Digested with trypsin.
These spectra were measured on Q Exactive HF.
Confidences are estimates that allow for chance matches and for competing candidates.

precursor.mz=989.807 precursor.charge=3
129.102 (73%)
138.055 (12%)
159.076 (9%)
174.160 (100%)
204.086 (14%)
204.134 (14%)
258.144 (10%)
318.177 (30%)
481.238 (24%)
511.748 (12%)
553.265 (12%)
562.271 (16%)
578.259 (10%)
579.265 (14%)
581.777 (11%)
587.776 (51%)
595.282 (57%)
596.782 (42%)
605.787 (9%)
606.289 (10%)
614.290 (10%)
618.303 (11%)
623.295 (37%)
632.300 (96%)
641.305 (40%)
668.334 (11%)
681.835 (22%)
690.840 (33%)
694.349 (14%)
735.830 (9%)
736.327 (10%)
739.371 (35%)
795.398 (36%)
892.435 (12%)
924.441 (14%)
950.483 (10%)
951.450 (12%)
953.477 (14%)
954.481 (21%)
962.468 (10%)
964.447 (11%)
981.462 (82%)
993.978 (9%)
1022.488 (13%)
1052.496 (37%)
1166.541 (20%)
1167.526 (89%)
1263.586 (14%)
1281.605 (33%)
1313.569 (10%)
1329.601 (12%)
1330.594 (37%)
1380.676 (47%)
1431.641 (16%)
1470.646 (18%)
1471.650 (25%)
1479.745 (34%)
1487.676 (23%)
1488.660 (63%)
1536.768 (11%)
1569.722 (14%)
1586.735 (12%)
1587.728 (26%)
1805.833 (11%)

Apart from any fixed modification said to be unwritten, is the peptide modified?
Yes, specifically deamidation on N19.

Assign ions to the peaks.
y2 +GK (204.134), y3 +N (318.177), y4 +Y (481.238), y5 +N (595.282), y6 +V (694.349), y7 +T (795.398), y8 +E (924.441), y9 +G (981.462), y10 +A (1052.496), y11 +N[+0.9840] (1167.526), y12 +Y (1330.594), y13 +T (1431.641), y14 +G (1488.660), y15 +V (1587.728), b6 (668.334), b7 +A (739.371), b9 +PD (951.450), b10 +A (1022.488), b10++ (511.748), b11++ +T (562.271), b12++ +S (605.787), b13 +A (1281.605), b13++ (641.305), b14 +V (1380.676), b14++ (690.840), b15 +V (1479.745), b16 +G (1536.768), b20++ (993.978), y1-H2O (129.102), y5-NH3 (578.259), y12-NH3 (1313.569), y14-H2O (1470.646), y14-H2O++ (735.830), y15-H2O (1569.722), b11-H2O++ (553.265), b12-H2O++ (596.782), b13-H2O (1263.586), b13-H2O++ (632.300), b14-H2O++ (681.835), b18-NH3++ (892.435), internal-SA (159.076), internal-SAV (258.144), b12++ isotope (606.289), y14-H2O++ isotope (736.327), y14-H2O isotope (1471.650)

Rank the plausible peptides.
TTTIHNAPDATSAVVGTYN[+0.9840]AGETVNYNGK - 0.95

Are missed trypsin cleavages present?
Missed sites: 0.

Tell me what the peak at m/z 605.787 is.
The peak at m/z 605.787 comes from b12++, that is, the first 12 residues (TTTIHNAPDATS), charge 2+.

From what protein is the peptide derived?
Cell wall hydrolase (NAB2_3456, A0AAW3RB42, Lactiplantibacillus plantarum), residues 424 to 452 (other genes whose proteins hold it: 3).

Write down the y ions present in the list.
y2, y3, y4, y5, y6, y7, y8, y9, y10, y11, y12, y13, y14 and y15.